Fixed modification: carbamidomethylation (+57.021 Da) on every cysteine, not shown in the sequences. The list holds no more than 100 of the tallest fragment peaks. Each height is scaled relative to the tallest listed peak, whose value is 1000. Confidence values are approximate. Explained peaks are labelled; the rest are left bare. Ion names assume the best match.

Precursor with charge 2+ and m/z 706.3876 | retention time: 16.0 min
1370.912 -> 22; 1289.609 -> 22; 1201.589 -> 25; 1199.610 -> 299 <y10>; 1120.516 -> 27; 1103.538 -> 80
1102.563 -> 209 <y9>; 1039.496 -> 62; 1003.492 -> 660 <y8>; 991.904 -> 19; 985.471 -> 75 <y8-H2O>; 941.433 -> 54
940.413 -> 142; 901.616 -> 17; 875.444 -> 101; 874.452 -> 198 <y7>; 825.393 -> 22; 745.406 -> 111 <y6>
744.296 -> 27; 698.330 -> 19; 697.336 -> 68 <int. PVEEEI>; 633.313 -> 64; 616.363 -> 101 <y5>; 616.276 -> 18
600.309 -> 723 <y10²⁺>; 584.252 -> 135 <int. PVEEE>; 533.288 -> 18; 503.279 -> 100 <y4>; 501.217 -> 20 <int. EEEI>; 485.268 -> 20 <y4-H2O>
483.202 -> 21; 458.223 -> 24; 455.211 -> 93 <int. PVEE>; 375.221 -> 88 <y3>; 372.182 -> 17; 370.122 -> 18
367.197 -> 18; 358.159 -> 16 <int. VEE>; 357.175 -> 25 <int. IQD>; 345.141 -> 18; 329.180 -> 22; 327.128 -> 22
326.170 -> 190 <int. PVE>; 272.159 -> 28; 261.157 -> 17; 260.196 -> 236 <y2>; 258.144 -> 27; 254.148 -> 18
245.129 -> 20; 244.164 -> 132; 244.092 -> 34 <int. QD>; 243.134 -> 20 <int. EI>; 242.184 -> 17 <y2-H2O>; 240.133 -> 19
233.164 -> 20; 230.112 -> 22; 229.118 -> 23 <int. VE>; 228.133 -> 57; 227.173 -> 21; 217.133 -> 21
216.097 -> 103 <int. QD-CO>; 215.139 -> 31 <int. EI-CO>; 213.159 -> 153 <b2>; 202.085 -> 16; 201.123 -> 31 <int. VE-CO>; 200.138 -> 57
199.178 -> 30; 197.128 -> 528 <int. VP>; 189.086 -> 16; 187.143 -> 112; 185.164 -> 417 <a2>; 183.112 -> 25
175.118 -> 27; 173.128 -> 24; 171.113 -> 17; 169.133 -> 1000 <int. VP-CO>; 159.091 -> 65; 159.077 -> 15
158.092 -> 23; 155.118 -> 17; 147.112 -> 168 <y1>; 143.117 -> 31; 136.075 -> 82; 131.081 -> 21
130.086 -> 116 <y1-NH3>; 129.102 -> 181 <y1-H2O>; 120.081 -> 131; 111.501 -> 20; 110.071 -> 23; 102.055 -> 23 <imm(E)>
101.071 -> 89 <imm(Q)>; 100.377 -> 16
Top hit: LVPVEEEIQDLK
Certainty: almost certain
Not ruled out: none close
Modifications: none
Calculated mass: 1410.7606 Da
Precursor error: +0.0 ppm
Matched intensity: 75%
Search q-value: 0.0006
Protein match: Dynein heavy chain, cytoplasmic (dhcA, P34036)
Position in protein: 1387-1398
Protein's organism: Dictyostelium discoideum
Measured neutral mass: 1410.761 Da

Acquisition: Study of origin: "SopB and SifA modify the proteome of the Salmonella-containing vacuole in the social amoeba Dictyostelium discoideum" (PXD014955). The study covers Dictyostelium discoideum and Salmonella enterica subsp. enterica serovar Typhimurium str. 14028S. Experimental condition: fraction: gel slice 2. Proteins were cut into peptides with trypsin. For these measurements the instrument was Q Exactive and fragmentation was done by HCD.